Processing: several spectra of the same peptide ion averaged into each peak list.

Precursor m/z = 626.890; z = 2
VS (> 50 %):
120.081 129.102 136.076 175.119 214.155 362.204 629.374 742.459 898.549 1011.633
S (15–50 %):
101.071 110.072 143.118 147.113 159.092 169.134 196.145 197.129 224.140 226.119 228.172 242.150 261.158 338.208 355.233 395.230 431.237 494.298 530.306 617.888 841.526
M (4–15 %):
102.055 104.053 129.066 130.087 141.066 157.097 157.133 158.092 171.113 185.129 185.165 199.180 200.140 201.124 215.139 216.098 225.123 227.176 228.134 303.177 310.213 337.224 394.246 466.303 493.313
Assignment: QLLGVLVVQQR
Confidence: 0.99
PTMs: none | Chemical formula: C56H101N17O15 | Monoisotopic mass: 1251.7663 Da | Matched intensity: 62% | From protein: Phosphoenolpyruvate-dependent phosphotransferase system (ptsP, P37177) | Residues whose order the peaks leave open: Q1-L2
Peak identities: 129.102: internal GV-CO; 742.459: y6; 898.549: y8; 214.155: a2; 1011.633: y9; 629.374: y5; 175.119: y1; 242.150: b2; 530.306: y4; 224.140: b2-H2O; 395.230: b4-NH3; 338.208: b3-NH3; 617.888: p-H2O^2; 355.233: b3; 101.071: a1; 431.237: y3; 841.526: y7; 494.298: b5-NH3; 143.118: internal LG-CO; 171.113: internal LG; 394.246: b4-H2O; 337.224: b3-H2O; 225.123: b2-NH3; 199.180: internal LL-CO; 200.140: internal VQ-CO; 303.177: y2; 228.134: internal VQ; 158.092: y1-NH3; 493.313: b5-H2O; 227.176: internal LL; 157.097: internal GV

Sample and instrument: Organism: Escherichia coli. Fragmented using HCD.